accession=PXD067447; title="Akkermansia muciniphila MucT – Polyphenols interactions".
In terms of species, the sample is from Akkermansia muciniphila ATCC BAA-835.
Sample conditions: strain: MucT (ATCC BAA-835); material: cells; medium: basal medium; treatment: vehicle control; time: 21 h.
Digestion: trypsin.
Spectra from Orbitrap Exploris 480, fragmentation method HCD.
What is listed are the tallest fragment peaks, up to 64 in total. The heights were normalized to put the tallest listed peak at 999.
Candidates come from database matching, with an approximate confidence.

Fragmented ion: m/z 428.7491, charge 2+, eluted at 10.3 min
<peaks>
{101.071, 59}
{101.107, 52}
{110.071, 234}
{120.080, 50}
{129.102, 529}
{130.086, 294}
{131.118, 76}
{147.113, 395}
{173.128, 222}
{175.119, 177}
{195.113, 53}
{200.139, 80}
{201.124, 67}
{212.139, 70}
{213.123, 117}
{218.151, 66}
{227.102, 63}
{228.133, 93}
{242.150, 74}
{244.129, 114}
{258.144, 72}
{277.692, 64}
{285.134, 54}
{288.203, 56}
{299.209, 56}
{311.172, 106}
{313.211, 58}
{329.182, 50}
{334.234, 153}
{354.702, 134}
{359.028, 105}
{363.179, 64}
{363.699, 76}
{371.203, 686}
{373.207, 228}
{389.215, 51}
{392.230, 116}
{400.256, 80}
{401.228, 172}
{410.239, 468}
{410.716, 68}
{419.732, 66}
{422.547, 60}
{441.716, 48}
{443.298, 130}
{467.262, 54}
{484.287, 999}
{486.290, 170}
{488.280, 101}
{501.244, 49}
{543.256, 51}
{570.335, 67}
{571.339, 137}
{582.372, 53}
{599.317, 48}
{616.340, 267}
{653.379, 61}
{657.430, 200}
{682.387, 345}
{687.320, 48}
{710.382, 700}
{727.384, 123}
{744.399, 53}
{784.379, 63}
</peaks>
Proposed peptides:
#1 RVDLPEK (confidence 90%)
PTMs: none | Formula: C37H65N11O12 | Theoretical neutral mass: 855.4814 Da | Precursor error: +2.6 ppm | Backbone bonds with an ion: 3 of 6 | From protein: Beta-phosphoglucomutase family hydrolase (Amuc_1649, B2UM24) | Position in protein: 4-10 | Organism: Akkermansia muciniphila | Observed mass: 855.484 Da | Order not fixed by the main ion series: R1-D3, P5-E6
Ions assigned:
m/z 101.107: immonium K
m/z 129.102: y1-H2O
m/z 130.086: y1-NH3
m/z 147.113: y1
m/z 227.102: PE internal
m/z 258.144: y2-H2O
m/z 371.203: b3
m/z 373.207: y3
m/z 467.262: b4-NH3
m/z 484.287: b4
m/z 486.290: y4
m/z 682.387: a6
m/z 710.382: b6